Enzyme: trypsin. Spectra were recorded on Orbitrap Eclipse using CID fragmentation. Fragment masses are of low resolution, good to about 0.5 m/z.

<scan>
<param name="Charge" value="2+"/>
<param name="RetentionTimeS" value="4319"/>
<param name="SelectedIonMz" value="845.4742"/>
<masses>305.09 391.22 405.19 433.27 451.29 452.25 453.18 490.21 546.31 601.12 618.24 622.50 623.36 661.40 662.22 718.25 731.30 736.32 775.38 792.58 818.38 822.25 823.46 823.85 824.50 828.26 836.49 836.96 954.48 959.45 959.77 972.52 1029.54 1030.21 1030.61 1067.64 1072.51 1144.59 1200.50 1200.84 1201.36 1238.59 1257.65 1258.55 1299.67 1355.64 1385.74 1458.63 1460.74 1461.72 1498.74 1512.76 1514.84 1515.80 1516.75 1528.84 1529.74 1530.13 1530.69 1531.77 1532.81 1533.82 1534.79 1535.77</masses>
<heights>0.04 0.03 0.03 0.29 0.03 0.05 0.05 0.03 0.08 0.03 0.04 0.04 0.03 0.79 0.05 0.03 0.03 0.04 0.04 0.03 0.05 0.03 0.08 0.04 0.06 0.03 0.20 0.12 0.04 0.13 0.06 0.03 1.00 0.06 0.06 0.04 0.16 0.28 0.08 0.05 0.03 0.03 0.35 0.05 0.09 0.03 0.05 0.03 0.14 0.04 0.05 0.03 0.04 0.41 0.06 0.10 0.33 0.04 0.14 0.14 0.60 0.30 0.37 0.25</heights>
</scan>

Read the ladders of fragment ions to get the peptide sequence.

The neutral mass is 1688.934 Da for the 2+ precursor at m/z 845.4742.

y series, read from the C-terminus, starting from water plus a proton (19.018):
y? 391.22: +372.20 = a gap consistent with W + W
y? 490.21: +98.99 = V
y? 618.24: +128.03 = Q
y? 731.30: +113.06 = L/I
y? 972.52: +241.22 = possibly L/I + Q
y? 1029.54: +57.02 = G
y? 1144.59: +115.05 = D
y? 1257.65: +113.06 = L/I
From the end of the y ladder to the whole peptide (MH+): 432.29 = Q with the terminal +304.21

b-ion series, N-terminus onward, starting at 1.007 (a proton):
b1 433.27: +432.26 = Q with the terminal +304.21
b2 546.31: +113.04 = L/I
b3 661.40: +115.09 = D
b4 718.25: +56.85 = G
b5 775.38: +57.13 = G
b7 959.45: +184.07 = possibly A + L/I, or P + S
b8 1072.51: +113.06 = L/I
b9 1200.50: +127.99 = Q
b10 1299.67: +99.17 = V
b12 1515.80: +216.13 = possibly D + T, or E + S
Between the last b ion and the whole peptide (MH+ - H2O): 156.13 = R

That gives (+304.21)-QLDGG<gap 184.07>LQV<gap 216.13>R; these steps do not settle the rest. L is written for L/I.

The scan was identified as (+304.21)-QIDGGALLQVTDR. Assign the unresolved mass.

Gap 184.07 -> AL (184.121)
Gap 216.13 -> TD (216.075)
Peptide mass: 1688.938 Da (calculated).

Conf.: confident, 99%
Peaks accounted for: 391.22 is y3, 405.19 is a1, 433.27 is b1, 490.21 is y4, 546.31 is b2, 618.24 is y5, 661.40 is b3, 662.22 is b3 M+1, 718.25 is b4, 731.30 is y6, 775.38 is b5, 836.49 is prec-H2O++, 954.48 is y9-H2O, 959.45 is b7, 972.52 is y9, 1029.54 is y10, 1072.51 is b8, 1144.59 is y11, 1200.50 is b9, 1257.65 is y12, 1258.55 is y12 M+1, 1299.67 is b10, 1498.74 is b12-NH3, 1515.80 is b12, 1516.75 is b12 M+1